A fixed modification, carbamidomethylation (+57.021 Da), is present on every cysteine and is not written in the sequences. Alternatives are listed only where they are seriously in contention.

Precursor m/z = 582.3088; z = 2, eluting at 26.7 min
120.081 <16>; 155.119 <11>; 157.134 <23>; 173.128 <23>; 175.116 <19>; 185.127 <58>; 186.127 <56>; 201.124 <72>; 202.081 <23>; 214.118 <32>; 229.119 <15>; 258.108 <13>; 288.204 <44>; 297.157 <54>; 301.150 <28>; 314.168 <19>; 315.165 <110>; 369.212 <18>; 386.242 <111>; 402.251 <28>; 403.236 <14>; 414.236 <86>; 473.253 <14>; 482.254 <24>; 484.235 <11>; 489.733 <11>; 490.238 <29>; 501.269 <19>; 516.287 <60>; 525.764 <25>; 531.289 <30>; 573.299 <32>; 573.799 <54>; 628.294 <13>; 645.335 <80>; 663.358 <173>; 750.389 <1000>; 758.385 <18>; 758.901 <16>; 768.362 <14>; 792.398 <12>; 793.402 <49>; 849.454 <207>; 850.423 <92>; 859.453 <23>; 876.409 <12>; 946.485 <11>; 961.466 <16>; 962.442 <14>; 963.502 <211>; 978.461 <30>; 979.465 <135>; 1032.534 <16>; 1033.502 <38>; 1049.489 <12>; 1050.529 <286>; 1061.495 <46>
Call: ISNVSFNNIR
Est. probability: 0.99
Competing matches: none in contention
Modifications: none
Formula: C50H82N16O16
Precursor error: -5.5 ppm
Share of listed intensity explained: 77%
Backbone bonds with an ion: 9 of 9
Source protein: Exopolygalacturonase (CEY00_Acc13599, A0A2R6QWH7)
Species: Actinidia chinensis
Observed mass: 1162.603 Da
Order taken from the database: none
Peak identities:
120.081 <16> [F immonium]; 155.119 <11> [none]; 157.134 <23> [none]; 173.128 <23> [a2]; 175.116 <19> [y1]; 185.127 <58> [none]; 186.127 <56> [none]; 201.124 <72> [b2]; 202.081 <23> [internal SN]; 214.118 <32> [internal NV]; 229.119 <15> [none]; 258.108 <13> [none]; 288.204 <44> [y2]; 297.157 <54> [b3-H2O]; 301.150 <28> [internal SNV]; 314.168 <19> [none]; 315.165 <110> [b3]; 369.212 <18> [none]; 386.242 <111> [a4]; 402.251 <28> [y3]; 403.236 <14> [none]; 414.236 <86> [b4]; 473.253 <14> [y8-H2O++]; 482.254 <24> [y8++]; 484.235 <11> [b5-NH3]; 489.733 <11> [none]; 490.238 <29> [none]; 501.269 <19> [b5]; 516.287 <60> [y4]; 525.764 <25> [y9++]; 531.289 <30> [none]; 573.299 <32> [parent-H2O++]; 573.799 <54> [parent-NH3++]; 628.294 <13> [none]; 645.335 <80> [none]; 663.358 <173> [y5]; 750.389 <1000> [y6]; 758.385 <18> [none]; 758.901 <16> [none]; 768.362 <14> [none]; 792.398 <12> [none]; 793.402 <49> [none]; 849.454 <207> [y7]; 850.423 <92> [none]; 859.453 <23> [none]; 876.409 <12> [b8]; 946.485 <11> [y8-NH3]; 961.466 <16> [none]; 962.442 <14> [none]; 963.502 <211> [y8]; 978.461 <30> [none]; 979.465 <135> [none]; 1032.534 <16> [y9-H2O]; 1033.502 <38> [y9-NH3]; 1049.489 <12> [none]; 1050.529 <286> [y9]; 1061.495 <46> [none]
Likely interfering peptide: LAEGFNGADLR/2 at m/z 581.80, with b2 185.127, y5 531.289, y6 645.335, y7 792.398, y9 978.461

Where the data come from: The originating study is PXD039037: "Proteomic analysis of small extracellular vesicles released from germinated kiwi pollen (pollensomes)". Biological source: Actinidia chinensis. Experimental condition: material: extracellular vesicles from pollen; treatment: germinated pollen; medium: germination medium (10% sucrose, boric acid, calcium nitrate). The peptides result from digestion with trypsin. Mass spectrometer: TripleTOF 6600.